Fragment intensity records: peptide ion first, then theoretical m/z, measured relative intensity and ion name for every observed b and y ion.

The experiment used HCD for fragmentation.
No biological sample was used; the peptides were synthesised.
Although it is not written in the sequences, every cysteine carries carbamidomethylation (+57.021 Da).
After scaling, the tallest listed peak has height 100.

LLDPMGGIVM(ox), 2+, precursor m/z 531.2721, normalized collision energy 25
166.053	100	y1
227.175	12	b2
265.122	48	y2
342.202	11	b3
435.227	8	y4
720.342	19	y7
797.423	35	b8
835.369	13	y8
896.491	31	b9

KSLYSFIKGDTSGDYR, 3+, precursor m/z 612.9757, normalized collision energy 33
175.119	12	y1
216.134	5	b2
329.218	3	b3
338.182	100	y2
453.209	1	y3
492.282	3	b4
499.731	13	y9(2+)
510.231	4	y4
512.795	1	b9(2+)
556.273	3	y10(2+)
570.308	3	b10(2+)
579.314	3	b5
597.263	8	y5
629.807	3	y11(2+)
673.323	8	y12(2+)
698.310	19	y6
726.382	8	b6
750.372	4	b14(2+)
754.854	8	y13(2+)
811.396	5	y14(2+)
813.337	7	y7
839.466	5	b7
854.912	13	y15(2+)
870.359	46	y8
998.454	19	y9
1111.538	5	y10
1258.606	1	y11
1345.638	2	y12

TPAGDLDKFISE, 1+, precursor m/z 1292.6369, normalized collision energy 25
199.108	1	b2
270.145	1	b3
442.193	4	b5
555.277	7	b6
623.340	16	y5
670.304	20	b7
738.367	9	y6
798.399	42	b8
851.451	8	y7
945.468	62	b9
966.478	2	y8
1023.499	12	y9
1058.552	100	b10
1094.536	12	y10
1145.584	29	b11
1191.589	6	y11

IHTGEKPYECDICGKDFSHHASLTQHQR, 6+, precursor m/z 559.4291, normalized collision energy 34
175.119	22	y1
220.622	21	y3(2+)
251.150	100	b2
255.141	1	b7(3+)
284.651	2	y4(2+)
303.178	39	y2
335.175	9	y5(2+)
352.198	11	b3
359.856	47	y9(3+)
391.717	5	y6(2+)
405.543	6	y10(3+)
409.219	6	b4
434.553	1	y11(3+)
435.233	12	y7(2+)
440.236	56	y3
463.740	1	b8(2+)
470.752	26	y8(2+)
483.576	6	y12(3+)
521.919	9	y13(3+)
528.261	5	b9(2+)
539.281	39	y9(2+)
564.617	2	y14(3+)
568.295	22	y4
583.624	16	y15(3+)
607.810	9	y10(2+)
636.968	24	y16(3+)
651.327	8	y11(2+)
665.790	12	b11(2+)
669.343	26	y5
674.662	3	y17(3+)
713.005	4	y18(3+)
722.332	4	b12(2+)
724.861	10	y12(2+)
766.348	7	y19(3+)
782.374	17	y13(2+)
809.362	6	y20(3+)
846.422	4	y14(2+)
863.717	4	y21(3+)
869.459	25	y7
874.932	8	y15(2+)
896.068	2	y22(3+)
940.496	20	y8
954.948	4	y16(2+)
1077.555	4	y9